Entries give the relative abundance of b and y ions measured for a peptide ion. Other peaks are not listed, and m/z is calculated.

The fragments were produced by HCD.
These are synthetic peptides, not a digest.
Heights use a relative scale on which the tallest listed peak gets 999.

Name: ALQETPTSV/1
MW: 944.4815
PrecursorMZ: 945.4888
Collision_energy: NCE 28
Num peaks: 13
185.128 50 b2
205.118 30 y2
306.166 40 y3
313.187 160 b3
403.219 999 y4
442.230 160 b4
504.266 230 y5
543.277 320 b5
633.309 20 y6
640.330 20 b6
741.378 30 b7
761.368 30 y7
828.410 40 b8

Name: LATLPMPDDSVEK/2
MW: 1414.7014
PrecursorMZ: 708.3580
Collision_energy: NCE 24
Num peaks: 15
147.113 10 y1
185.128 50 b2
286.176 260 b3
399.260 90 b4
462.256 20 y4
509.232 220 y9²⁺
565.774 80 y10²⁺
577.283 10 y5
616.297 10 y11²⁺
627.353 10 b6
789.362 130 y7
920.403 30 y8
1017.456 999 y9
1130.540 40 y10
1231.588 40 y11

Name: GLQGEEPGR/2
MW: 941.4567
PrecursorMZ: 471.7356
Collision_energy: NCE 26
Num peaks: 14
171.113 190 b2
175.119 20 y1
232.140 20 y2
299.171 100 b3
329.193 450 y3
356.193 30 b4
386.683 250 y7²⁺
443.225 10 y8²⁺
458.236 150 y4
485.235 10 b5
587.278 120 y5
614.278 10 b6
644.300 999 y6
772.358 300 y7

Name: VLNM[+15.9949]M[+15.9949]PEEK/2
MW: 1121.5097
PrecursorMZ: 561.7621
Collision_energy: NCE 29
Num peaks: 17
147.113 90 y1
213.160 470 b2
276.155 130 y2
327.203 100 b3
398.664 50 y6²⁺
405.198 10 y3
455.686 549 y7²⁺
474.238 50 b4
502.251 430 y4
512.228 509 y8²⁺
621.273 50 b5
649.286 200 y5
796.322 210 y6
847.369 160 b7
910.365 999 y7
976.411 20 b8
1023.449 110 y8

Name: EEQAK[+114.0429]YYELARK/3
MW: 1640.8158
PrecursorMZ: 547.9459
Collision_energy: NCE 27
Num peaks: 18
147.113 60 y1
244.171 160 y4²⁺
259.092 160 b2
303.214 60 y2
308.692 80 y5²⁺
374.251 410 y3
387.151 60 b3
390.224 370 y6²⁺
471.756 400 y7²⁺
487.335 689 y4
592.825 519 y8²⁺
616.378 999 y5
628.343 939 y9²⁺
692.373 549 y10²⁺
748.362 80 b11²⁺
756.894 140 y11²⁺
779.441 679 y6
942.504 380 y7

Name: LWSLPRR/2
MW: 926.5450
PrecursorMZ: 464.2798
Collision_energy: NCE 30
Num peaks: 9
175.119 739 y1
271.182 60 y4²⁺
300.171 450 b2
314.698 80 y5²⁺
387.203 200 b3
407.738 949 y6²⁺
428.273 549 y3
628.389 999 y5
753.441 150 b6

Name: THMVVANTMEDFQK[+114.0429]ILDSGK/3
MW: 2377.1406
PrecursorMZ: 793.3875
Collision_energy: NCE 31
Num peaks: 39
147.113 160 y1
204.134 170 y2
239.114 999 b2
291.166 420 y3
370.154 579 b3
377.189 40 b7²⁺
406.193 420 y4
427.713 140 b8²⁺
437.753 30 y7²⁺
469.223 330 b4
501.783 30 y8²⁺
519.277 480 y5
568.291 300 b5
575.317 120 y9²⁺
615.268 50 b11²⁺
632.361 400 y6
632.830 60 y10²⁺
639.328 210 b6
697.352 60 y11²⁺
753.371 200 b7
762.872 50 y12²⁺
813.396 30 y13²⁺
854.419 300 b8
873.901 50 b14²⁺
874.499 310 y7
905.936 110 y15²⁺
955.470 100 y16²⁺
1002.558 150 y8
1005.004 90 y17²⁺
1044.498 30 b17²⁺
1070.524 210 y18²⁺
1114.502 50 b10
1149.626 120 y9
1229.529 90 b11
1264.653 150 y10
1376.597 50 b12
1393.696 150 y11
1504.656 20 b13
1524.736 40 y12

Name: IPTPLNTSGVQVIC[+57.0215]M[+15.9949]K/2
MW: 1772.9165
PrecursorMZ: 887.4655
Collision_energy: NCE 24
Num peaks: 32
147.113 40 y1
211.144 200 b2
294.148 140 y2
312.192 340 b3
409.245 40 b4
454.179 440 y3
522.329 70 b5
567.263 260 y4
626.805 20 y11²⁺
636.372 70 b6
666.331 100 y5
731.873 999 y13²⁺
737.419 50 b7
782.397 320 y14²⁺
794.390 120 y6
824.451 40 b8
830.923 579 y15²⁺
881.473 20 b9
893.458 40 y7
950.480 120 y8
980.541 90 b10
1037.512 150 y9
1108.600 90 b11
1138.559 120 y10
1207.668 170 b12
1252.602 130 y11
1320.752 160 b13
1365.687 30 y12
1462.739 290 y13
1480.783 30 b14
1563.787 110 y14
1627.818 10 b15

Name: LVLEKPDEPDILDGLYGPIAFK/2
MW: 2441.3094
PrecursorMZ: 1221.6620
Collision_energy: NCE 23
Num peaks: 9
455.286 500 b4
583.381 500 b5
795.461 500 b7
924.504 500 b8
965.545 999 y9
994.522 500 y18²⁺
1477.778 500 b13
1518.820 500 y14
1859.943 999 y17

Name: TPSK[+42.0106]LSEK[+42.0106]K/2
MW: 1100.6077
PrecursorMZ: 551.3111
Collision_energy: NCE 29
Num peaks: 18
147.113 120 y1
199.108 170 b2
286.140 40 b3
317.218 190 y2
408.745 30 y6²⁺
446.261 60 y3
452.261 130 y7²⁺
456.245 90 b4
500.787 999 y8²⁺
533.293 420 y4
569.329 90 b5
646.377 380 y5
656.361 30 b6
785.404 50 b7
816.483 120 y6
903.515 360 y7
955.509 50 b8
1000.567 40 y8

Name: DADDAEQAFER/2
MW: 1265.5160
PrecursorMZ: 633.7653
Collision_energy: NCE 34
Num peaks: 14
175.119 599 y1
187.071 999 b2
302.098 609 b3
304.162 240 y2
417.125 210 b4
451.230 430 y3
488.162 70 b5
522.267 699 y4
617.205 30 b6
650.326 909 y5
779.368 989 y6
850.405 859 y7
965.432 619 y8
1080.459 629 y9

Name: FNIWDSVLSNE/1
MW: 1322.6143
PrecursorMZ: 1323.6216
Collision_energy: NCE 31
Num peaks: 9
262.119 999 b2
349.135 90 y3
375.203 699 b3
462.219 150 y4
561.282 240 b4
676.309 240 b5
763.341 150 b6
862.409 280 b7
975.493 80 b8

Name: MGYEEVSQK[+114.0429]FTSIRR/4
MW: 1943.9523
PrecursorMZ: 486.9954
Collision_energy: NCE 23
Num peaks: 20
189.069 70 b2
316.696 10 y5²⁺
352.133 20 b3
383.888 20 y8³⁺
390.230 80 y6²⁺
412.898 160 y9³⁺
445.921 70 y10³⁺
481.175 30 b4
488.935 30 y11³⁺
511.299 130 y7²⁺
531.950 70 y12³⁺
575.328 170 y8²⁺
586.304 310 y13³⁺
605.311 999 y14³⁺
610.218 130 b5
618.844 609 y9²⁺
668.378 180 y10²⁺
709.286 50 b6
732.900 290 y11²⁺
797.421 340 y12²⁺